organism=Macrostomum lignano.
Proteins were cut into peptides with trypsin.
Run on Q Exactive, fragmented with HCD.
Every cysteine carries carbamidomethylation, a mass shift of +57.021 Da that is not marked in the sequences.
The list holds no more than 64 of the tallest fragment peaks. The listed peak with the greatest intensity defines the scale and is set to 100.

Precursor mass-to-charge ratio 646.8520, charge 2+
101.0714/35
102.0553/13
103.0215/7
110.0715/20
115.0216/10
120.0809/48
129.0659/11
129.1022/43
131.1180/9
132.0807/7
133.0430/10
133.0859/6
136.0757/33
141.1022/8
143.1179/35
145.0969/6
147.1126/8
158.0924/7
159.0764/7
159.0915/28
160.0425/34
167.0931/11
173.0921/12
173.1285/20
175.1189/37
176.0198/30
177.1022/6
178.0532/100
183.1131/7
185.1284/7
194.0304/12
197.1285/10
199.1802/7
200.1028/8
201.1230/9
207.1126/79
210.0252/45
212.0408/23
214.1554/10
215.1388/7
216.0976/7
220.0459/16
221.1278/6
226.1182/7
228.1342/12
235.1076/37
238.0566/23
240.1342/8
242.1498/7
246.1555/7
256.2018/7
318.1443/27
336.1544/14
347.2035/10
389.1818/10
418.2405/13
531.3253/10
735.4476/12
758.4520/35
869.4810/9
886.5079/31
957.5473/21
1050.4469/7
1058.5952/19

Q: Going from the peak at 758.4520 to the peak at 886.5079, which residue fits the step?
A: The difference is 128.0559, which corresponds to glutamine (Q), residue mass 128.0586.

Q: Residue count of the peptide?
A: It contains 12 residues.

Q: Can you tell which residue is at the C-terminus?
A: Arginine (R).

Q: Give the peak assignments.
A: 175.1189 [y(1) +R] | 246.1555 [y(2) +A] | 347.2035 [y(3) +T] | 418.2405 [y(4) +A] | 531.3253 [y(5) +L] | 758.4520 [y(7) +LN] | 886.5079 [y(8) +Q] | 957.5473 [y(9) +A] | 1058.5952 [y(10) +T] | 235.1076 [b(2) +SF] | 336.1544 [b(3) +T] | 158.0924 [y(1)-NH3] | 869.4810 [y(8)-NH3] | 318.1443 [b(3)-H2O] | 389.1818 [b(4)-H2O] | 207.1126 [a(2)] | 101.0714 [imm(Q)] | 120.0809 [imm(F)]

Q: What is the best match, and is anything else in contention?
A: SFTAQLNLATAR
Estimated probability: 99%
Next best: none in contention

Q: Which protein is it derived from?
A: SUEL-type lectin domain-containing protein (BOX15_Mlig034414g1, A0A267FPS5), residues 526 to 537; number of other genes with the same peptide: 3.

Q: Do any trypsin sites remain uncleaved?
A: Zero.

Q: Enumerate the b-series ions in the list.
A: b2 and b3.